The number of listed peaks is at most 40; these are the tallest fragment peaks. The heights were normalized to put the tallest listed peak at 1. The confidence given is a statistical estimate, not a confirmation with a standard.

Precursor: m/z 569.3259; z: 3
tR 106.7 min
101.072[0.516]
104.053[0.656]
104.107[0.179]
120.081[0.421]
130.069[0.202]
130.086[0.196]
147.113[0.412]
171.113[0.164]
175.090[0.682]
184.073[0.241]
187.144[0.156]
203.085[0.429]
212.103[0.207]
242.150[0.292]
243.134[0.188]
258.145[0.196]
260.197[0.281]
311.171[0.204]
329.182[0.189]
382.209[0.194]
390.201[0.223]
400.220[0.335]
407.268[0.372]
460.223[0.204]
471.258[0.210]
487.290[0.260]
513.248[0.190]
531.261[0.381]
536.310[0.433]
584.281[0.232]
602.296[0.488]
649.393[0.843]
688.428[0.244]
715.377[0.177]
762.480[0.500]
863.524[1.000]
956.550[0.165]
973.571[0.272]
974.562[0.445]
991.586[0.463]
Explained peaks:
mz,ion
147.11,y1
260.20,y2
407.27,y3
536.31,y4
649.39,y5
762.48,y6
863.52,y7
991.59,y8
203.09,b2
460.22,b5
531.26,b6
602.30,b7
715.38,b8
130.09,y1-NH3
973.57,y8-H2O
974.56,y8-NH3
487.29,y8-H2O^2
513.25,b6-H2O
584.28,b7-H2O
175.09,a2
171.11,internal AV
242.15,internal IQ
243.13,internal LE
258.15,internal SAV
329.18,internal ASAV
390.20,internal LEF
101.07,imm(Q)
104.05,imm(M)
120.08,imm(F)
Candidate: MASAVAAIQTLLEFLK
Assignment confidence: near certain
Modifications: none
Chemical formula: C78H132N18O22S
Theoretical neutral mass: 1704.9484 Da
Error: +4.4 ppm
Share of listed intensity explained: 83%
Bonds covered: 12 of 15
Protein match: Translation initiation factor eIF2B subunit alpha (Eif2b1, Q99LC8)
Residues: 20-35
Taxon: Mus musculus

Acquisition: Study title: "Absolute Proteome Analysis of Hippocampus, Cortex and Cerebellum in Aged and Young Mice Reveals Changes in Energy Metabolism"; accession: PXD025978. Biological source: Mus musculus. Recorded for this sample: strain: C57BL/10J; extract: SDS lysate, MED FASP LysC and trypsin digest. Digested with trypsin. For these measurements the instrument was Q Exactive HF and fragmentation was done by HCD.